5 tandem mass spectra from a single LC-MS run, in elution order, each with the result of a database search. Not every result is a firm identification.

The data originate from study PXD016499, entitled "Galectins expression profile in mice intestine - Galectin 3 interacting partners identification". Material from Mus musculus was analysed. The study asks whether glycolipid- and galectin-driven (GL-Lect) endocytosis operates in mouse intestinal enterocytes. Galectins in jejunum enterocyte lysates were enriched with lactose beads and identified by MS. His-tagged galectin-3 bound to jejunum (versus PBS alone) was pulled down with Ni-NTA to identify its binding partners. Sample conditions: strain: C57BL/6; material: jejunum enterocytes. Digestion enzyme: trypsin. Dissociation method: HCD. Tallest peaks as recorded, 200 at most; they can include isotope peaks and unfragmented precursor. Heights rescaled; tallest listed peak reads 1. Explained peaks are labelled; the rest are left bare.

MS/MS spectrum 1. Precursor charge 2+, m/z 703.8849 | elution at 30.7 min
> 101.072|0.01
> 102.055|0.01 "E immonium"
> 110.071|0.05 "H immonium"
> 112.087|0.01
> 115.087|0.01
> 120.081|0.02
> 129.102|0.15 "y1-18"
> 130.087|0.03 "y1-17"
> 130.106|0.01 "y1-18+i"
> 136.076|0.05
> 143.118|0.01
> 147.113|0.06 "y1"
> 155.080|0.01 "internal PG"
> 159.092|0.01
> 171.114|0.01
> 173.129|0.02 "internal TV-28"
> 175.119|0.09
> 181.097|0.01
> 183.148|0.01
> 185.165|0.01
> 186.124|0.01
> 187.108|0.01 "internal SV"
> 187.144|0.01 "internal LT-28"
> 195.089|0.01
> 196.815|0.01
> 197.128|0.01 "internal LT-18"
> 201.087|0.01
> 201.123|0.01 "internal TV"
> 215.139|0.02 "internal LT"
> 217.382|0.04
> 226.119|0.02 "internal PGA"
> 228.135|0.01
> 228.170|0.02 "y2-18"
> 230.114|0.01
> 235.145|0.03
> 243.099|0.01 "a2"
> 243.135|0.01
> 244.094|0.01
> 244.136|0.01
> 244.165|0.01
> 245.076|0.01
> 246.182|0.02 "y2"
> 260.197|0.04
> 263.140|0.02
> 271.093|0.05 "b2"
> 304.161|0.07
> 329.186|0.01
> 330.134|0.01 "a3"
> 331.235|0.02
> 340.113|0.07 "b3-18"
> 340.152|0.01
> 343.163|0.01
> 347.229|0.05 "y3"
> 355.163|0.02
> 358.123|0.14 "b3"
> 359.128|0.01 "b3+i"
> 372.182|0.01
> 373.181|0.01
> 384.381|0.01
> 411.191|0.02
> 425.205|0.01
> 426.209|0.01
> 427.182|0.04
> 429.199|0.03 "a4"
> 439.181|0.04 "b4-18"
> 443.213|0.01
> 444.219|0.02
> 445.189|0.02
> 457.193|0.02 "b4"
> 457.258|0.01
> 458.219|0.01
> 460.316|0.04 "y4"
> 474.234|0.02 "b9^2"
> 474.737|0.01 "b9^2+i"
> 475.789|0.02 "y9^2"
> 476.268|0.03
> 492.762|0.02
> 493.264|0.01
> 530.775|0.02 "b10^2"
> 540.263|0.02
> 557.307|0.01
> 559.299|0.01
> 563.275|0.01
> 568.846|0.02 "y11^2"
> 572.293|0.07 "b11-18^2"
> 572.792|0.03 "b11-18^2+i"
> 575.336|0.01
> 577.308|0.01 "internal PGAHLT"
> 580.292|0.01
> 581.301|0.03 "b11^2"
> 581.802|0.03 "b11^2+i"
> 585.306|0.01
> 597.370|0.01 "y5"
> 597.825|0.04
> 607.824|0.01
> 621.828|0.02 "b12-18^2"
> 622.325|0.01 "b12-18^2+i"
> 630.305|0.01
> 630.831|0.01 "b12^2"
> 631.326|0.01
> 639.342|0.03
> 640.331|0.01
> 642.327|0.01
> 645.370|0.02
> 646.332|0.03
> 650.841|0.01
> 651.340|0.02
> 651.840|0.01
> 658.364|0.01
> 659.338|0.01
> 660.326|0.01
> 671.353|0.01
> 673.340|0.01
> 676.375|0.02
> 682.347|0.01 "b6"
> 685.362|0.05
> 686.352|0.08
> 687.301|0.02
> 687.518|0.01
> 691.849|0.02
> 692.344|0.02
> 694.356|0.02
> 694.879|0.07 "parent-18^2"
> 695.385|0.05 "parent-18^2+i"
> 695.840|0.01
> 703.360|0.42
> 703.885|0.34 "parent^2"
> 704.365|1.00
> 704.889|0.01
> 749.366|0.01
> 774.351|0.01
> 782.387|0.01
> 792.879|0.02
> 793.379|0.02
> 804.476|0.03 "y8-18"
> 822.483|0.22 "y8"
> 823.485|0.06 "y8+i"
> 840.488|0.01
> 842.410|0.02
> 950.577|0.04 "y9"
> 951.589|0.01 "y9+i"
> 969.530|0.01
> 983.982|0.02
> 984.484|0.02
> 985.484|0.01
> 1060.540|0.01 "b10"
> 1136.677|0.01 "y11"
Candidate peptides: {"[+26.0157]-EDSVKPGAHLTVK": 0.85}
Mods: an acetaldehyde adduct on the N-terminus

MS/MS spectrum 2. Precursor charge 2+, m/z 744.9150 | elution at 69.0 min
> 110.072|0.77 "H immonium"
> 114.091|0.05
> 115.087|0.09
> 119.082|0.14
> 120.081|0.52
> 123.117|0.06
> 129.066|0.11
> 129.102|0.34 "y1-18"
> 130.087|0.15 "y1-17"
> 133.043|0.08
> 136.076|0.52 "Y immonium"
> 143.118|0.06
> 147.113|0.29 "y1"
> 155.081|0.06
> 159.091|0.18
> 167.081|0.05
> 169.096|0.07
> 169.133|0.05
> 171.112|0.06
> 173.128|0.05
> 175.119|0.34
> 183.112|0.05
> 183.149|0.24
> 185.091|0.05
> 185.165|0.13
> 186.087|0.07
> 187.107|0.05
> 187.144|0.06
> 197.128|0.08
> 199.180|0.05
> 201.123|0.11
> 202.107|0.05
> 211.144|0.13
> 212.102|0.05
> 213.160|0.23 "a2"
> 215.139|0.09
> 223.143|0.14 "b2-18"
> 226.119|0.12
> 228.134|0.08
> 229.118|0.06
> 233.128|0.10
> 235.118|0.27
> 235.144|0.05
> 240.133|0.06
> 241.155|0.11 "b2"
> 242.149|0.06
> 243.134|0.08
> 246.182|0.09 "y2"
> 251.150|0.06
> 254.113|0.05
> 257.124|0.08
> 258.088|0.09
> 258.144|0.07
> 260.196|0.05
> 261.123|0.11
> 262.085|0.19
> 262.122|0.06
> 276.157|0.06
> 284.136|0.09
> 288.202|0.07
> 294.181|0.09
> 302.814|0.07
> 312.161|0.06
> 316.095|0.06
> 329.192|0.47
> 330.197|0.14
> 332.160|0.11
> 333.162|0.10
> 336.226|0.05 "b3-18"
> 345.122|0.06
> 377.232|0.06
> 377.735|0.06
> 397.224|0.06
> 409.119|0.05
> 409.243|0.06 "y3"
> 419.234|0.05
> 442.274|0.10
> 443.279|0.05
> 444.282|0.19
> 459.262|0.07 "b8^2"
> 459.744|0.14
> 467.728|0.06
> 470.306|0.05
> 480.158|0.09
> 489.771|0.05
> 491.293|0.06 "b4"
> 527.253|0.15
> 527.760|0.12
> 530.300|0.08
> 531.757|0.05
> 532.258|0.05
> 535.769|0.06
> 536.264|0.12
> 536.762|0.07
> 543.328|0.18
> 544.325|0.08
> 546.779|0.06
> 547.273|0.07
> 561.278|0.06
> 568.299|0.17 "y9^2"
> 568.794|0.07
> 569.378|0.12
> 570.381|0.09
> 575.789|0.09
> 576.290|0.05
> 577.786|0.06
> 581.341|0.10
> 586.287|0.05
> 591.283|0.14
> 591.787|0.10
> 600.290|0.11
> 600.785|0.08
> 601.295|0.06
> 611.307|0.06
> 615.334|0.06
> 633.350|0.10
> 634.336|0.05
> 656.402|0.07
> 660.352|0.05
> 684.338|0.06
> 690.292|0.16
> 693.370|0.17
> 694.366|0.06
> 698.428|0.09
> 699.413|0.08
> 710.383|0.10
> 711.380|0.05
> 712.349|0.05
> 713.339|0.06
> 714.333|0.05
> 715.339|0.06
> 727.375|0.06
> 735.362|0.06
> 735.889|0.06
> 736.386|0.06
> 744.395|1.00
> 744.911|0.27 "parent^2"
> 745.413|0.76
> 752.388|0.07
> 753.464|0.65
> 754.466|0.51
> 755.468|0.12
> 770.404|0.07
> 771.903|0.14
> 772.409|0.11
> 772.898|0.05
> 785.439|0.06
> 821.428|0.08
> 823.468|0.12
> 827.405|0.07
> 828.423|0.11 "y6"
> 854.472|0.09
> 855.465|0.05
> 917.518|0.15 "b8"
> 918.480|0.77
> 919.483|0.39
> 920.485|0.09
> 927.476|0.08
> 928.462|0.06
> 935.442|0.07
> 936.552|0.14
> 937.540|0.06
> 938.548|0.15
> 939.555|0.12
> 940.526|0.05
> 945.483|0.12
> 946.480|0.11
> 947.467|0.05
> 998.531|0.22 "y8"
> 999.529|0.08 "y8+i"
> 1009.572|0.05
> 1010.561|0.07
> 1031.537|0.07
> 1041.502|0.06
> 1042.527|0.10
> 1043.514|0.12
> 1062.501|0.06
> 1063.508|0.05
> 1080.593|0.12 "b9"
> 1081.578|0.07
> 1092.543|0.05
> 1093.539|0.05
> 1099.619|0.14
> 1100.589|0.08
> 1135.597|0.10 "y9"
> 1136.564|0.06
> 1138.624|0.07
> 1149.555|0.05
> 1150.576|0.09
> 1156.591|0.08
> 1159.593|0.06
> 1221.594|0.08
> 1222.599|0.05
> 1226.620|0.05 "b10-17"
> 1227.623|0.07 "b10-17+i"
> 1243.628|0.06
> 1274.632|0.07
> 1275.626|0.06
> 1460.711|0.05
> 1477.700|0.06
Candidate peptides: {"[+26.0157]-LTLHGLQQYYVK": 0.70}

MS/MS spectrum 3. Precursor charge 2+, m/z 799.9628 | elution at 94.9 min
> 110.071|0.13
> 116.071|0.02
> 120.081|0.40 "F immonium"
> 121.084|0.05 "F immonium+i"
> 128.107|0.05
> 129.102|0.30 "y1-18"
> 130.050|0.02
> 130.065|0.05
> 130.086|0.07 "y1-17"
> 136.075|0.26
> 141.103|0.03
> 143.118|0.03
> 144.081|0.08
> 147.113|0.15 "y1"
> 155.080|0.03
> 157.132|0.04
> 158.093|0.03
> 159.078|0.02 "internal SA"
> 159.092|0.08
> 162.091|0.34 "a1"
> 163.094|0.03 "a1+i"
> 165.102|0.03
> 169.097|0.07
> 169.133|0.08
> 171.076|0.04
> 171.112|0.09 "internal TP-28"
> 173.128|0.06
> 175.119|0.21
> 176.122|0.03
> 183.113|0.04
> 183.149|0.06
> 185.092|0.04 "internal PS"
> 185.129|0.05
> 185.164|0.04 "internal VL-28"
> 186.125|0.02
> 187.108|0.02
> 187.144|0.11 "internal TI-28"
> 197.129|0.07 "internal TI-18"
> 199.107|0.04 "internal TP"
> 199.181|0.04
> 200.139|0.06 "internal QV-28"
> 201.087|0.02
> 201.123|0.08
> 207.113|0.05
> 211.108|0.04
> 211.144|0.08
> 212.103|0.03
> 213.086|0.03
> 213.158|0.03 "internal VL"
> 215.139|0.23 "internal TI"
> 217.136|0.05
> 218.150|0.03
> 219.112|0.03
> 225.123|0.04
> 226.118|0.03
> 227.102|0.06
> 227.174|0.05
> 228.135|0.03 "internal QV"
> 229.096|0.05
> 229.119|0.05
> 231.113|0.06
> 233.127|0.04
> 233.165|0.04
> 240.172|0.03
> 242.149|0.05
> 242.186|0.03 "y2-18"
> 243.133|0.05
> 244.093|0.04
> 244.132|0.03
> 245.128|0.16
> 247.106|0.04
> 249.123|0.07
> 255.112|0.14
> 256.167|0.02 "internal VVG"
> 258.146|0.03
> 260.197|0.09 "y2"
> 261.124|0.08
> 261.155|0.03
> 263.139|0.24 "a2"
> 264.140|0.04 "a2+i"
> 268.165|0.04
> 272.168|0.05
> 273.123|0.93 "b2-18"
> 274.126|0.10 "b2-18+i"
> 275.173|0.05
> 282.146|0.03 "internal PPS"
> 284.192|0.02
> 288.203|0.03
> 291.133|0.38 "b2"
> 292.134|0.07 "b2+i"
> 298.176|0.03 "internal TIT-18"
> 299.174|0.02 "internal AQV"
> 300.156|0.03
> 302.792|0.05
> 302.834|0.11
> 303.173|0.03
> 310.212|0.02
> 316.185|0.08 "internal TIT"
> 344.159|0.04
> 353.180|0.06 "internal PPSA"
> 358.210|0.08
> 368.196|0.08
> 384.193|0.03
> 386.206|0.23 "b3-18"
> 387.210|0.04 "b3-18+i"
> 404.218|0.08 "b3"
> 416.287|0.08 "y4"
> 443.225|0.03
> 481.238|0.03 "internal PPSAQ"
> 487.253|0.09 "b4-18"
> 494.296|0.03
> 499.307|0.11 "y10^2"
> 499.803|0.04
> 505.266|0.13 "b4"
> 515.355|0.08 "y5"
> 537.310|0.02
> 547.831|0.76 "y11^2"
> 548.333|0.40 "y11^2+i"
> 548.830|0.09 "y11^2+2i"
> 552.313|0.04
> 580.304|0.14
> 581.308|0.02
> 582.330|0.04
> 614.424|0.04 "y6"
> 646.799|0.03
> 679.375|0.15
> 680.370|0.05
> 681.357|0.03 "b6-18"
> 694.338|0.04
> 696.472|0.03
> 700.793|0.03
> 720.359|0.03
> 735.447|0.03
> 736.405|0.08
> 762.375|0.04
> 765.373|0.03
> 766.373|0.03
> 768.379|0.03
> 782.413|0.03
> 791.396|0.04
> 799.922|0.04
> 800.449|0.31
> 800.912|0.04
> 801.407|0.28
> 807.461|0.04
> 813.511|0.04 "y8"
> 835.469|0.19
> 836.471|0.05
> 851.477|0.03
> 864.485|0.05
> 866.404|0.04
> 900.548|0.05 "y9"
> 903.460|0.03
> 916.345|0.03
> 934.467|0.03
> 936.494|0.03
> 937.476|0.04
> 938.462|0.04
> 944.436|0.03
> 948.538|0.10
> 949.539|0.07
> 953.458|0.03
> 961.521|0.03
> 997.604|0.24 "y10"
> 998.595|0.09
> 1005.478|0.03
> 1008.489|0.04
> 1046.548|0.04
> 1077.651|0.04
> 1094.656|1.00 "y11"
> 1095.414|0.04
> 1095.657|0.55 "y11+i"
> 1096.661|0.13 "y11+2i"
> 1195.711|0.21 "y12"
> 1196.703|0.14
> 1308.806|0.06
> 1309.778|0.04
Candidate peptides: {"[+42.0106]-FTITPPSAQVVGVLK": 0.80}

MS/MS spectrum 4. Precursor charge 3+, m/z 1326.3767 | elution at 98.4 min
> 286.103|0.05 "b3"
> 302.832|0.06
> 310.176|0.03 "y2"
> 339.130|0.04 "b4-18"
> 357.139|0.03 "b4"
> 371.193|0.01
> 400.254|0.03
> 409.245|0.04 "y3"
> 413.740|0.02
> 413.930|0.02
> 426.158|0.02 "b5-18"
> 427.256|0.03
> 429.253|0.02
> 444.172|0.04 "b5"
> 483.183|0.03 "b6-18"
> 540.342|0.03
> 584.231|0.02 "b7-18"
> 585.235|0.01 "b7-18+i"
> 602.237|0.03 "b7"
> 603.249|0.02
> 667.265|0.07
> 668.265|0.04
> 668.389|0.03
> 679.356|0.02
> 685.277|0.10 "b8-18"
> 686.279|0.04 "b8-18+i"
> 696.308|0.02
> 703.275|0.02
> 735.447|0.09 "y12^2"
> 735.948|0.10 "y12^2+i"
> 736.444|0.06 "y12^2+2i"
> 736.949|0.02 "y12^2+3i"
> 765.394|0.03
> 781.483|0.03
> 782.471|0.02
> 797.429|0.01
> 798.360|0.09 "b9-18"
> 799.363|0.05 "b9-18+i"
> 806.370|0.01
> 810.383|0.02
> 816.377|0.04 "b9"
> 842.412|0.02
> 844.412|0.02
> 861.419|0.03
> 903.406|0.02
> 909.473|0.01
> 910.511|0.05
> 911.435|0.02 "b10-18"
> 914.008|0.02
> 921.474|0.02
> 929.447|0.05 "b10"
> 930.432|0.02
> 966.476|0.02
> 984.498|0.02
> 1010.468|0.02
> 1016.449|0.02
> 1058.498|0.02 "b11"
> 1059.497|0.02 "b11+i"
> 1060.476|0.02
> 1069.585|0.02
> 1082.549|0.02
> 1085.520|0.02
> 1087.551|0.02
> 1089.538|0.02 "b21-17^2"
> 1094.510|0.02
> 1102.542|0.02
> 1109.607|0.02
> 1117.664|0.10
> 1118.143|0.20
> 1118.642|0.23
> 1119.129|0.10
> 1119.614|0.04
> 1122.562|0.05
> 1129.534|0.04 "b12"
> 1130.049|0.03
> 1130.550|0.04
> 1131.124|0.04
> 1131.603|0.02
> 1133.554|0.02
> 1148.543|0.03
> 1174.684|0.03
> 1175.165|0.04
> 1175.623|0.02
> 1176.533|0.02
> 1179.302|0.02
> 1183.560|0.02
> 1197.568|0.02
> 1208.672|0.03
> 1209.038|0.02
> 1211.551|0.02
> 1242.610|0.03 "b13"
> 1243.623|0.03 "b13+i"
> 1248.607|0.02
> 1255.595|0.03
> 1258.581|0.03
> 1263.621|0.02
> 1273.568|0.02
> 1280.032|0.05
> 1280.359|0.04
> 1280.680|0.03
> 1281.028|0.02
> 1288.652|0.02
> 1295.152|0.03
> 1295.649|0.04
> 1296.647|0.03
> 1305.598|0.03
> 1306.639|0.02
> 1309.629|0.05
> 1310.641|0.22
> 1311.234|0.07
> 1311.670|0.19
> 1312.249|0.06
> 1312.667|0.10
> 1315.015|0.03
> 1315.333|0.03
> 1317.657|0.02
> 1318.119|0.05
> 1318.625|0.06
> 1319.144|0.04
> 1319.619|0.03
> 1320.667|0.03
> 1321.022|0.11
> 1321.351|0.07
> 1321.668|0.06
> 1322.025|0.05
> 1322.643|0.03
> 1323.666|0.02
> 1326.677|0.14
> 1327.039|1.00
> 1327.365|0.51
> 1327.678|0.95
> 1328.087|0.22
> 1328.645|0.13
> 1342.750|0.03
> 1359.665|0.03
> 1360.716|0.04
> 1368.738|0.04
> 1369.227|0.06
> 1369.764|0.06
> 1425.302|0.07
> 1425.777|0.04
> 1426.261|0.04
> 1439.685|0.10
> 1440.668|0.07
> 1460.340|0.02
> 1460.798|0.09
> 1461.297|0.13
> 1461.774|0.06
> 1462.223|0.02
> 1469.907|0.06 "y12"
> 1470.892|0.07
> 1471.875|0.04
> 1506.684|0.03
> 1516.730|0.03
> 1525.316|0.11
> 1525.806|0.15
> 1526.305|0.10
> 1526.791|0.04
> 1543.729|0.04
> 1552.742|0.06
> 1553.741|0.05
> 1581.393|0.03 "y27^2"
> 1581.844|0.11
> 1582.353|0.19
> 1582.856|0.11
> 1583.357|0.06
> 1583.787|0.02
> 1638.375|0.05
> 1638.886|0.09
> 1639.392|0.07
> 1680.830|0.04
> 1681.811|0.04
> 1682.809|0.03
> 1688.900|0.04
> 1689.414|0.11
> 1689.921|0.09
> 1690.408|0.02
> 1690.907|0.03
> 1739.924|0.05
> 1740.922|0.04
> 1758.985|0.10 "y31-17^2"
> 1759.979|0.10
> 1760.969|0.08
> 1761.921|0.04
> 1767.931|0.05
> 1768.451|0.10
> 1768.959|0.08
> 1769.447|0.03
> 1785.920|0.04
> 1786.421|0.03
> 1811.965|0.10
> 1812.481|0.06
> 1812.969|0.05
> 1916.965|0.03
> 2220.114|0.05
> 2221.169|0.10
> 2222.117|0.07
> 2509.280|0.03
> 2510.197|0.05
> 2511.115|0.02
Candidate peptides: {"[+26.0157]-DGSASGTTLLEALDC[+57.0215]ILPPTRPTDKPLRLPLQDVYK": 0.40}

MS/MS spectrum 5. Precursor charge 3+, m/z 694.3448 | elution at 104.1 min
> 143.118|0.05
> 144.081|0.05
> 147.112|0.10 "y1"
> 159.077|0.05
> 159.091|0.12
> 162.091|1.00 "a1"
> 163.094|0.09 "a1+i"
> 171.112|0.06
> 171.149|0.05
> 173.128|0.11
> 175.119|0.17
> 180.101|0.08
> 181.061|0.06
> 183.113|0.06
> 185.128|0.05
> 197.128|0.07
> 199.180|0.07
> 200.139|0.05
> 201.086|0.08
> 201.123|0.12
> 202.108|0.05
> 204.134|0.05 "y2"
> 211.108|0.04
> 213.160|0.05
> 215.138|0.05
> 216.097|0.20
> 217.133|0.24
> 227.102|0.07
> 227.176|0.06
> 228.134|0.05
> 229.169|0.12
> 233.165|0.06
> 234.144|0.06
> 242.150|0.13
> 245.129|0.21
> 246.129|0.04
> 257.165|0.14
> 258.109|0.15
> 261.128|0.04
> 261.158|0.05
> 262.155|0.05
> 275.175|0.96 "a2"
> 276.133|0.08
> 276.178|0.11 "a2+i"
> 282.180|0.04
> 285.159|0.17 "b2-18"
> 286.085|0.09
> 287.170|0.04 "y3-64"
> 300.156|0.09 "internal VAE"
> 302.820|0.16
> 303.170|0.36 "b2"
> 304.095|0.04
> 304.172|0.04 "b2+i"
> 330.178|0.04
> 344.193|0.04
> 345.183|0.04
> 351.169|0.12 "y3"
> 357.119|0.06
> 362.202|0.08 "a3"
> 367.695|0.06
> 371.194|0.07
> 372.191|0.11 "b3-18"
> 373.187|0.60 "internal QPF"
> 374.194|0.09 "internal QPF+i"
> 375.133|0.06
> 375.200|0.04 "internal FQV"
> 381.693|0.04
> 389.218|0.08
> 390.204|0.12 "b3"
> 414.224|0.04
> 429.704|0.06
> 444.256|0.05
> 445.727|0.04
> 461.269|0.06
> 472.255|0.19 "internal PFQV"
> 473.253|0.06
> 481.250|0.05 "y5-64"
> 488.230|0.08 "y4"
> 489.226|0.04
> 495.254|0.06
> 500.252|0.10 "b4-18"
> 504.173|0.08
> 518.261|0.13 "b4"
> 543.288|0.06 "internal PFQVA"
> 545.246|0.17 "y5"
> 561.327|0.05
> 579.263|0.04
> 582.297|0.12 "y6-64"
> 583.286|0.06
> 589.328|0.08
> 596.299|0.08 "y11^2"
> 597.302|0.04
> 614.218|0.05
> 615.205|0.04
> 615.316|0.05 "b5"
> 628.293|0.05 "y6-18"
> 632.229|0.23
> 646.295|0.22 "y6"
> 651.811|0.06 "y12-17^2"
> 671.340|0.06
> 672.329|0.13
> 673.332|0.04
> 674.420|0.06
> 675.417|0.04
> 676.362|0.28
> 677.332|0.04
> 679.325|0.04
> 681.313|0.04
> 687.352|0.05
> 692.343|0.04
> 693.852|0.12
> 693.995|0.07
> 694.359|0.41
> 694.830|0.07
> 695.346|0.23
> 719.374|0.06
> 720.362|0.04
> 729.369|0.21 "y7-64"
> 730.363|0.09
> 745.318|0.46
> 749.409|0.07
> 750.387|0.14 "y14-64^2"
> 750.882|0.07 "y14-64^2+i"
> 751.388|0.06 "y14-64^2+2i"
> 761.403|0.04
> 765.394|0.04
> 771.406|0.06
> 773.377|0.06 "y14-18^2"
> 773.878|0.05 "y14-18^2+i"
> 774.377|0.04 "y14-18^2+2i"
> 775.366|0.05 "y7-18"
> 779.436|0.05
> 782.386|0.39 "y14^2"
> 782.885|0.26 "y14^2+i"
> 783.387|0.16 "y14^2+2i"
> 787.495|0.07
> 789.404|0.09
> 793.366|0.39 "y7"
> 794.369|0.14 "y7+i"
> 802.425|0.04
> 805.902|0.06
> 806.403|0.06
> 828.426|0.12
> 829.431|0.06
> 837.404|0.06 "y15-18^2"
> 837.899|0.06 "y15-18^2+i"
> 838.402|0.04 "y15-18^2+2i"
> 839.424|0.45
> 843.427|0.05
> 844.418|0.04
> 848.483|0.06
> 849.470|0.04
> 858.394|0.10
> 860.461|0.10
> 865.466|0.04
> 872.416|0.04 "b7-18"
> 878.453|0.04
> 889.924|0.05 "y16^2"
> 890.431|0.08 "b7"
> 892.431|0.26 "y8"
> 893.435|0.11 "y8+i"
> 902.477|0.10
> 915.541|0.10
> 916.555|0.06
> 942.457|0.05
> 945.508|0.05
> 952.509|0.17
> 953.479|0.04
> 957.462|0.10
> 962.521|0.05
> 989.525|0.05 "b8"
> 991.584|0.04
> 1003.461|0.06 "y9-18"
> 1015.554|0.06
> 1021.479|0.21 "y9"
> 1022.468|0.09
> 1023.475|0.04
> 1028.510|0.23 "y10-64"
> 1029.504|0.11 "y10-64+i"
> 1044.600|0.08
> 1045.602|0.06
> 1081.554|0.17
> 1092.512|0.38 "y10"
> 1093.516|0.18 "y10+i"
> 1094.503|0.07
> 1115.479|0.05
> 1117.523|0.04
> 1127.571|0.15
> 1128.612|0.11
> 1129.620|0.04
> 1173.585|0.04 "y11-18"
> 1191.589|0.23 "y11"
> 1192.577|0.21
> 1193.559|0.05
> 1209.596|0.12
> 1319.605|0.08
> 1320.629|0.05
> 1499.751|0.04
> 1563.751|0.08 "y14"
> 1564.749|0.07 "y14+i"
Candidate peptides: {"[+42.0106]-FLSQPFQVAEVFTGHM[+15.9949]GK": 0.80}